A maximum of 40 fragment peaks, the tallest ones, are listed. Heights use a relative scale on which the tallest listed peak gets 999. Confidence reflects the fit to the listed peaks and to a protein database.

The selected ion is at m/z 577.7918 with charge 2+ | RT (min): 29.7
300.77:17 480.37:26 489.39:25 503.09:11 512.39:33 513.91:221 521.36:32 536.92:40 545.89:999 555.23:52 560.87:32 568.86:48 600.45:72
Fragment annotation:
y4 555.23
b3 600.45
precursor-H2O^2+ 568.86
Putative IDs:
- (tmt)-RVDM(ox)M(ox)EL	90%
Modified residues: a TMT 6/10/11-plex tag on the N-terminus, oxidation on M4 and oxidation on M5
Monoisotopic mass: 1153.5674 Da
Mass error: +1.4 ppm
Protein: HAUS augmin-like complex subunit 1 (HAUS1, Q96CS2)
Position in protein: 272-278
Observed mass: 1153.569 Da

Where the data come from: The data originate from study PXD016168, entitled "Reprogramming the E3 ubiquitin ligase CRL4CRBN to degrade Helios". Material from Homo sapiens was analysed. Sample details: run type: fraction series; strain: Jurkat; material: cells; health: T-cell acute lymphoblastic leukemia cell line; time: 4 hours; tmt channels: vehicle (DMSO) x3, ALV1 1 µM, ALV2 1 µM; fraction: 23. Proteins were subjected to digestion with trypsin. Instrument: Orbitrap Fusion Lumos (fragmentation by CID). Fragment m/z values are accurate only to about 0.5.